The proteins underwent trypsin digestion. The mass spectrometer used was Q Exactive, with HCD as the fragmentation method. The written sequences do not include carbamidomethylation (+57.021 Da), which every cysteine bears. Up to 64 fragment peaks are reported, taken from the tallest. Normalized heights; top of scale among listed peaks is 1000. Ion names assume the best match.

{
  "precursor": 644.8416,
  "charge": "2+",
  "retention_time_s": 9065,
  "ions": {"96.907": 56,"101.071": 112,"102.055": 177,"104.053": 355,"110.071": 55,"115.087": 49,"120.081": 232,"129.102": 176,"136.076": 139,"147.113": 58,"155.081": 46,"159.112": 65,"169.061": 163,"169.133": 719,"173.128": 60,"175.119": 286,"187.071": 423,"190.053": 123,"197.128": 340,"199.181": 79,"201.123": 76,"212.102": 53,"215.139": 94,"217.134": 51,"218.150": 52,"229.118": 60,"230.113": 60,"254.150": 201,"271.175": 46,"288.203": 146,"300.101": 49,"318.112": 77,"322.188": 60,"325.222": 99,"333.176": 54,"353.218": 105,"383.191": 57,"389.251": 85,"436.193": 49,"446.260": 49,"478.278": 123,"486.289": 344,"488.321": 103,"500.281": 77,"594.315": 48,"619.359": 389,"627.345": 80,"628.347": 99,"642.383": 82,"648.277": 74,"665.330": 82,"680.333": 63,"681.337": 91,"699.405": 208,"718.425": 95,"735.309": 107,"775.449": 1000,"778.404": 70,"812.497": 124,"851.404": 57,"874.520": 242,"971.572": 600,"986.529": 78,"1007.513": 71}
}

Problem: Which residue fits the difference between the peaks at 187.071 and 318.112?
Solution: Measured gap 131.041 versus residue mass 131.040: a match to methionine (M).

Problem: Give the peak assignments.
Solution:
  175.119 y1 +R
  288.203 y2 +L
  389.251 y3 +T
  488.321 y4 +V
  619.359 y5 +M
  718.425 y6 +V
  775.449 y7 +G
  874.520 y8 +V
  971.572 y9 +P
  486.289 y9^2
  187.071 b2 +EG
  318.112 b3 +M
  271.175 y2-NH3
  169.061 b2-H2O
  300.101 b3-H2O
  102.055 a1
  169.133 int. PV-CO
  173.128 int. VT-CO
  197.128 int. PV
  201.123 int. VT
  215.139 int. TL
  254.150 int. PVG
  353.218 int. PVGV
  104.053 M immonium

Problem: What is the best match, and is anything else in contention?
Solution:
1. EGMPVGVMVTLR, 99%

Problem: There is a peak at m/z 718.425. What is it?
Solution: At m/z 718.425: y6, corresponding to the last 6 residues (VMVTLR), charge 1+.